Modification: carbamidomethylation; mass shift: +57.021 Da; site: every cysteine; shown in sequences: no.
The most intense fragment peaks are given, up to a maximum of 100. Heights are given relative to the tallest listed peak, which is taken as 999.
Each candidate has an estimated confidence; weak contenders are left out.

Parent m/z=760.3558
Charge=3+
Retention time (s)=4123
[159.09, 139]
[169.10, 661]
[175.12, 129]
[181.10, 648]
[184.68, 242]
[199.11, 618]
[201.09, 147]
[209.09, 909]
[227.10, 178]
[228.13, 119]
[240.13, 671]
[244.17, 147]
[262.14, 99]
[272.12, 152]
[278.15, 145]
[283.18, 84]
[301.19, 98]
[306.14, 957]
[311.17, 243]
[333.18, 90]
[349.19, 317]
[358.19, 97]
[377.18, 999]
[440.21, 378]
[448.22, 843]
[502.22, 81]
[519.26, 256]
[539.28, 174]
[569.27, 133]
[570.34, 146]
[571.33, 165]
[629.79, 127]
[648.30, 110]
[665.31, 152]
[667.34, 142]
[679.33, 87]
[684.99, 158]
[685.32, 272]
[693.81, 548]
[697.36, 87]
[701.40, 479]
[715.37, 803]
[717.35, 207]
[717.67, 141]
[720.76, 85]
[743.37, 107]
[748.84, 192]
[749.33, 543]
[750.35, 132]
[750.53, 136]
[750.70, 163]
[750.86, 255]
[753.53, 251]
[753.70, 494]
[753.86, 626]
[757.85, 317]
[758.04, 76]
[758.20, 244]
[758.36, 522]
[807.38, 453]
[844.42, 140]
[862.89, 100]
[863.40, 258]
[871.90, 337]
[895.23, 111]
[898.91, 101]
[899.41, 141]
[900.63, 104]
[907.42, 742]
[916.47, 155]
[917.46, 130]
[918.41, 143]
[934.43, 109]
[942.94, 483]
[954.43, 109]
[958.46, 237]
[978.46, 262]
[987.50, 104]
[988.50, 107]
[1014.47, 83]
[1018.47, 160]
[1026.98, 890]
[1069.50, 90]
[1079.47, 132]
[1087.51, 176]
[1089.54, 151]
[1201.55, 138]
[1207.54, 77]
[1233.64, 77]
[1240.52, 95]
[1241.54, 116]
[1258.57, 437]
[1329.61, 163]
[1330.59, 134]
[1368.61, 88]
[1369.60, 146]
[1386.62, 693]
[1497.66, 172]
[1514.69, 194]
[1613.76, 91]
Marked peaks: y2 262.14, y3 333.18, y6 715.37, y6++ 358.19, y7 844.42, y8 958.46, y9 1087.51, y10 1201.55, y11 1258.57, y11++ 629.79, y12 1329.61, y12++ 665.31, y13 1386.62, y13++ 693.81, y14 1514.69, y14++ 757.85, y15 1613.76, y15++ 807.38, y16++ 871.90, y17++ 907.42, y18++ 942.94, y19++ 978.46, y20++ 1026.98, y20+++ 684.99, b2 227.10, y6-H2O 697.36, y6-H2O++ 349.19, y9-H2O 1069.50, y11-NH3 1241.54, y13-H2O 1368.61, y13-NH3 1369.60, y14-NH3 1497.66, y14-H2O++ 748.84, y14-NH3++ 749.33, y16-H2O++ 862.89, y16-NH3++ 863.40, y17-NH3++ 898.91, y18-NH3++ 934.43, y20-NH3++ 1018.47, b2-H2O 209.09, b3-H2O 306.14, b4-H2O 377.18, b5-H2O 448.22, b6-H2O 519.26, b7-H2O 648.30, a2 199.11, PA internal 169.10, AE internal 201.09, VQ internal 228.13, PAA internal 240.13, AAE internal 272.12, PAAA internal 311.17, PAAAE internal 440.21, PAAAEV internal 539.28, PREAD internal 569.27
Match: EPPAAAEVQGAGNENEPREADK
Reliability: almost certain
Also possible: none found
Molecular formula: C93H147N29O38
Calculated mass: 2278.0462 Da
Precursor error: -0.3 ppm
Source protein: Na(+)/H(+) exchange regulatory cofactor NHE-RF1 (NHERF1, O14745)
Neutral mass: 2278.046 Da
Order not fixed by the main ion series: E1-P2, P17-E19, D21-K22

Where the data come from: Source species: Homo sapiens. Sample details: material: high-grade serous ovarian tumour tissue; clinical group: high-grade serous ovarian cancer. Fragmentation mode: HCD.